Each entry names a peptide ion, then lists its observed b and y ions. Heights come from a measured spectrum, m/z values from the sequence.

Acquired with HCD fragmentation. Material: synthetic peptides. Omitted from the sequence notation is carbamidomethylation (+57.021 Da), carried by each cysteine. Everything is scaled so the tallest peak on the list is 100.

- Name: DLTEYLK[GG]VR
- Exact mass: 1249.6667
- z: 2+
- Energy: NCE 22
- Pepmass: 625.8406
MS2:
175.12,17 (y1); 229.12,31 (b2); 274.19,24 (y2); 330.17,26 (b3);
396.74,3 (y5++); 459.21,18 (b4); 461.26,4 (y6++); 511.79,100 (y7++);
516.33,45 (y3); 568.33,9 (y8++); 622.27,23 (b5); 629.41,62 (y4);
735.36,18 (b6); 792.47,83 (y5); 921.52,57 (y6); 977.49,16 (b7);
1022.56,46 (y7); 1076.56,15 (b8)

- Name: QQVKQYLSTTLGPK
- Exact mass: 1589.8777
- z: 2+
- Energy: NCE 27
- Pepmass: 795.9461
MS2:
147.11,5 (y1); 244.17,33 (y2); 257.12,43 (b2); 301.19,44 (y3);
356.19,30 (b3); 414.27,12 (y4); 484.29,5 (b4); 515.32,8 (y5);
612.35,5 (b5); 616.37,12 (y6); 618.35,26 (y11++); 667.89,31 (y12++);
703.40,55 (y7); 722.89,5 (b13++); 731.92,11 (y13++); 775.41,5 (b6);
816.48,53 (y8); 888.49,7 (b7); 979.55,95 (y9); 1107.60,100 (y10);
1235.70,66 (y11); 1334.77,40 (y12); 1347.73,3 (b12)

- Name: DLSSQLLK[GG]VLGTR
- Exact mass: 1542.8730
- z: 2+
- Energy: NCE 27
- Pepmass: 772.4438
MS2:
175.12,12 (y1); 229.12,24 (b2); 276.17,17 (y2); 316.15,16 (b3);
333.19,100 (y3); 403.18,3 (b4); 446.27,57 (y4); 507.33,3 (y8++);
531.24,23 (b5); 545.34,70 (y5); 571.36,8 (y9++); 614.87,37 (y10++);
644.33,45 (b6); 658.39,63 (y11++); 714.93,8 (y12++); 757.41,32 (b7);
787.48,86 (y6); 900.56,92 (y7); 999.55,24 (b8); 1013.65,69 (y8);
1098.62,20 (b9); 1141.71,26 (y9); 1211.70,35 (b10); 1228.74,19 (y10);
1315.77,20 (y11)

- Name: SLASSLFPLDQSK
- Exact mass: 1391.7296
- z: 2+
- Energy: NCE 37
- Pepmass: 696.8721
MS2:
147.11,5 (y1); 201.12,65 (b2); 234.14,9 (y2); 272.16,17 (b3);
344.19,11 (y6++); 359.19,4 (b4); 362.20,13 (y3); 446.22,1 (b5);
477.23,23 (y4); 590.31,6 (y5); 687.37,100 (y6); 834.44,32 (y7);
947.52,6 (y8); 1034.55,6 (y9); 1121.58,7 (y10); 1192.62,6 (y11)

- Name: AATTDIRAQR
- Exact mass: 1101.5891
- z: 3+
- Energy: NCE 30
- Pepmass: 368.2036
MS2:
143.08,11 (b2); 175.12,7 (y1); 265.66,2 (y4++); 303.18,1 (y2);
322.20,100 (y5++); 374.21,6 (y3); 379.72,8 (y6++); 430.24,19 (y7++);
480.76,74 (y8++); 516.28,35 (y9++); 758.43,1 (y6)

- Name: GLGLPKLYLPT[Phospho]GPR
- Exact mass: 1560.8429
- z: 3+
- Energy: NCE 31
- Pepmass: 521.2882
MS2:
171.11,45 (b2); 175.12,14 (y1); 228.13,60 (b3); 272.17,8 (y2);
304.13,100 (y5++); 329.19,39 (y3); 607.26,34 (y5); 611.32,38 (y10++);
679.45,24 (b7); 696.38,18 (y12++); 720.34,11 (y6); 842.51,74 (b8);
883.41,24 (y7); 955.60,21 (b9); 996.49,19 (y8)